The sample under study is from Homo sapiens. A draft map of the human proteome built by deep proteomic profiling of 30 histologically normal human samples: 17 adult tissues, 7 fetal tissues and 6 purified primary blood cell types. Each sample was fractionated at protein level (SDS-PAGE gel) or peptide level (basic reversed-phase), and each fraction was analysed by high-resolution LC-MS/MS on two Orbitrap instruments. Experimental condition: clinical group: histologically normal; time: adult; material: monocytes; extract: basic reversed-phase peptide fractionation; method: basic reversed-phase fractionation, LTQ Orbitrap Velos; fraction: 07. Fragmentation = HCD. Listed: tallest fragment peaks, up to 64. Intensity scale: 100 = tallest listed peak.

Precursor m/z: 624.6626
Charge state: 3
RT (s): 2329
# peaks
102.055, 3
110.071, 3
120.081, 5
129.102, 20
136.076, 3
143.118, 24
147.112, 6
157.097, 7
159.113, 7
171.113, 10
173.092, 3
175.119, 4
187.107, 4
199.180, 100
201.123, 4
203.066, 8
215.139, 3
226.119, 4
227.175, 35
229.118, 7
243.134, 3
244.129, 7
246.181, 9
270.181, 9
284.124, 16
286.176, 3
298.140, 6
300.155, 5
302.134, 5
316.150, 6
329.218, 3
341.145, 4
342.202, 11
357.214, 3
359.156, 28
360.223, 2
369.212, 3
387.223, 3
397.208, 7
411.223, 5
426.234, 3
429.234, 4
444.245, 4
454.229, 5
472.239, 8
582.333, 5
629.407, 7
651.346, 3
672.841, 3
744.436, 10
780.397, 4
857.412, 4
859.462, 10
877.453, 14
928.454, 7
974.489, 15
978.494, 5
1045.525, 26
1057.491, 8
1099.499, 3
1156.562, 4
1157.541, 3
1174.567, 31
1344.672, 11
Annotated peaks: 102.06 E immonium, 129.10 VG-CO internal, 143.12 GI-CO internal, 157.10 VG internal, 159.11 SV-CO internal, 171.11 GI internal, 187.11 SV internal, 199.18 a2, 201.12 LD-CO internal, 203.07 DS internal, 215.14 IE-CO internal, 226.12 SVG-H2O internal, 227.18 b2, 229.12 LD internal, 243.13 IE internal, 244.13 SVG internal, 246.18 y2, 270.18 VGI internal, 284.12 DSV-H2O internal, 298.14 LDS-H2O internal, 300.16 GIE internal, 302.13 DSV internal, 316.15 LDS internal, 342.20 b3, 357.21 SVGI internal, 359.16 DSVG internal, 360.22 y3, 411.22 b4-H2O, 429.23 b4, 629.41 y5, 672.84 y12^2+, 744.44 y6, 859.46 y7, 974.49 y8, 1045.53 y9, 1156.56 y10-H2O, 1157.54 y10-NH3, 1174.57 y10, 1344.67 y12
Peptide call: ILDSVGIEADDDRLNKV
Reliability: secure, 99%
Formula: C79H134N22O30 | Monoisotopic mass: 1870.9636 Da | Precursor mass error: +1.3 ppm | Backbone bonds with an ion: 12 of 16 | Source protein: Large ribosomal subunit protein P2 (RPLP2, P05387) | Position in protein: 26-42 | Taxon: Homo sapiens | Residues whose order the peaks leave open: G6-I7, R13-L14, K16-V17